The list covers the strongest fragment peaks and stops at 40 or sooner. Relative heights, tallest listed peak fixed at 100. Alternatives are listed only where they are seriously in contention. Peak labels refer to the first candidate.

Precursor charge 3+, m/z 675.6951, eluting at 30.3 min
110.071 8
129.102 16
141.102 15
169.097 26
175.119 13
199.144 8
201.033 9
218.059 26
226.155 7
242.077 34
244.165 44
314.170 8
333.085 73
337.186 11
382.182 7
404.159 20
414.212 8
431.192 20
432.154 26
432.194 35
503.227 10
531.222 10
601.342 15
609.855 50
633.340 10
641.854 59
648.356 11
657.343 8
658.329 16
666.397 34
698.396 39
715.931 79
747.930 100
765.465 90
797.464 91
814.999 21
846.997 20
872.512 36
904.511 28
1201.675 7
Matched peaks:
- 175.12: y1 +R
- 641.85: y12²⁺
- 698.40: y13²⁺ +I
- 747.93: y14²⁺ +V
- 797.46: y15²⁺ +V
- 847.00: y16²⁺ +V
- 904.51: y17²⁺ +D
- 218.06: b2 +GC[Carbamidomethyl]
- 333.09: b3 +D
- 432.15: b4 +V
- 531.22: b5 +V
- 609.86: y12-CH4SO²⁺
- 633.34: y12-NH3²⁺
- 666.40: y13-CH4SO²⁺
- 715.93: y14-CH4SO²⁺
- 765.47: y15-CH4SO²⁺
- 815.00: y16-CH4SO²⁺
- 872.51: y17-CH4SO²⁺
- 404.16: a4
- 503.23: a5
- 141.10: int PA-CO
- 169.10: int PA
- 199.14: int VV
- 226.16: int KP
- 314.17: int DVV
Best hit: GC[Carbamidomethyl]DVVVIPAGVPRKPGM[Oxidation]TR (confidence 0.90)
Elemental formula: C86H149N27O25S2
Error: -1.2 ppm
Intensity explained: 78%
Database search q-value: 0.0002
Source protein: Malate dehydrogenase, mitochondrial (MDH2, P40926)
Protein positions: 92-110

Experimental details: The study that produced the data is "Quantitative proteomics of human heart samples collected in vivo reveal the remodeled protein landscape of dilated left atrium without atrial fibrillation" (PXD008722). The sample was taken from Homo sapiens. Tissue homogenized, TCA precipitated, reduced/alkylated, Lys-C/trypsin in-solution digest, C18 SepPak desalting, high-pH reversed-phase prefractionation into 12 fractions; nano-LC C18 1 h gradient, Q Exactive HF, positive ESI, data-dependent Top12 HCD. Sample conditions: material: right atrium biopsy; clinical group: mitral valve regurgitation; fraction: 3. Digestion: trypsin. Method used for fragmentation: HCD.